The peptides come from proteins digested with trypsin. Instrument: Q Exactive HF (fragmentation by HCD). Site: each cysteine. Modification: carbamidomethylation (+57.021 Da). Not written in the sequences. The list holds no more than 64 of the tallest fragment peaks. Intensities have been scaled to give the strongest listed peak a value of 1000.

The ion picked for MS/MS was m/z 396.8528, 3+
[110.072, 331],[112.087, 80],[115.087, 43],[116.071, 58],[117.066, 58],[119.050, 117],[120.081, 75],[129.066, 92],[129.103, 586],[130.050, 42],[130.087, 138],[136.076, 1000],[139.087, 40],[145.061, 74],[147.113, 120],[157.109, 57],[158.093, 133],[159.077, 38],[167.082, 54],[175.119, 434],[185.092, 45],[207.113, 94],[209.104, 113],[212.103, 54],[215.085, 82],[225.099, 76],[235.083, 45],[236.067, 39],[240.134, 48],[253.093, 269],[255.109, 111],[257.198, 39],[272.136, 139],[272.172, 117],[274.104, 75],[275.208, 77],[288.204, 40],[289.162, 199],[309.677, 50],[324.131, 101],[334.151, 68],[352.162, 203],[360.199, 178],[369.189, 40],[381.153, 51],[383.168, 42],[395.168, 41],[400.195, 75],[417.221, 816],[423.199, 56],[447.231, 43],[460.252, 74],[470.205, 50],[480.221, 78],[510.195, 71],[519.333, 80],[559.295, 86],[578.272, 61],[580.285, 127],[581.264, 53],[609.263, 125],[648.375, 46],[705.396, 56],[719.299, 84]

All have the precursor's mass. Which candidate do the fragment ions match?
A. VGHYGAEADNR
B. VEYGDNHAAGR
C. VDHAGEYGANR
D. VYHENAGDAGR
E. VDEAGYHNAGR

Chosen: C (VDHAGEYGANR). b and y ion matches: 2 for A, 1 for B, 10 for C, 2 for D and 3 for E.

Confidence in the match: 99%
Peak annotations: 175.12 is y1, 289.16 is y2, 360.20 is y3, 417.22 is y4, 580.29 is y5, 352.16 is b3, 423.20 is b4, 212.10 is b4++, 480.22 is b5, 609.26 is b6, 157.11 is y1-H2O, 158.09 is y1-NH3, 272.14 is y2-NH3, 400.20 is y4-NH3, 334.15 is b3-H2O, 129.07 is int(AG), 209.10 is int(HA), 225.10 is int(DH-CO), 253.09 is int(DH), 324.13 is int(DHA), 381.15 is int(DHAG), 395.17 is int(HAGE), 110.07 is Imm-H, 112.09 is Imm-R-NH3, 136.08 is Imm-Y